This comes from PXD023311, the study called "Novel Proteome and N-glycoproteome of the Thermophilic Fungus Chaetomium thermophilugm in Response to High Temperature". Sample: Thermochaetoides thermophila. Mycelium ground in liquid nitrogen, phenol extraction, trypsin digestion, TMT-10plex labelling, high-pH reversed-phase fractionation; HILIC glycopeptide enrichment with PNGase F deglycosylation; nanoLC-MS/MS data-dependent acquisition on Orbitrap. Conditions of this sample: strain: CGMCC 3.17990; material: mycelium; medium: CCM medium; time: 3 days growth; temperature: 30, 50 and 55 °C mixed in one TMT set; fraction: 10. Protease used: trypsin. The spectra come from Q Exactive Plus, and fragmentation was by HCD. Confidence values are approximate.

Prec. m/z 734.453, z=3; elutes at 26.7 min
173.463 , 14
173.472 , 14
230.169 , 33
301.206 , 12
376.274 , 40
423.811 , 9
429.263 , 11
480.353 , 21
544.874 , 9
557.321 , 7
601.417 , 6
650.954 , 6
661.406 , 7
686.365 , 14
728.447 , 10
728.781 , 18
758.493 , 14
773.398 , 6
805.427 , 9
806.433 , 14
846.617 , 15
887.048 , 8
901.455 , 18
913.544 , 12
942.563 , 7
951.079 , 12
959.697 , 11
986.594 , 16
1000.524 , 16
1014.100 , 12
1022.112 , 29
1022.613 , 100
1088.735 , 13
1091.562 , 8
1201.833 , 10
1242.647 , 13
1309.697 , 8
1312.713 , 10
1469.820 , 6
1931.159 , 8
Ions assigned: {"y1 +K[+229.1629]": 376.274, "y3 +IK[+229.1629]": 846.617, "y3²⁺": 423.811, "y4 +L": 959.697, "y4²⁺": 480.353, "y5 +E": 1088.735, "y5²⁺": 544.874, "y6 +L": 1201.833, "y6²⁺": 601.417, "y7²⁺ +V": 650.954, "y9²⁺ +SQ": 758.493, "y11²⁺ +QE": 887.048, "y12²⁺ +Q": 951.079, "b1 +[+229.1629]-A": 301.206, "b2 +Q": 429.263, "b3 +Q": 557.321, "b4 +E": 686.365, "b5 +S": 773.398, "b6 +Q": 901.455, "b7 +V": 1000.524, "b9 +LE": 1242.647, "b12²⁺ +LIK[+229.1629]": 913.544, "y12-NH3²⁺": 942.563, "p-H2O³⁺": 728.447, "p-NH3³⁺": 728.781, "whole tag": 230.169}
Proposed peptide: [+229.1629]-AQQESQVLELIK[+229.1629]K[+229.1629]
Confidence: high
Alternative assignments: none
Formula: C90[13C]12H176N21[15N]3O28
Intensity explained: 58%
Cleavages seen: 11 of 12
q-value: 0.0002
Protein: Formyltetrahydrofolate deformylase-like protein (CTHT_0010500, G0S0M1)
Protein positions: 150-162
Taxon: Chaetomium thermophilum
Measured neutral mass: 2200.337 Da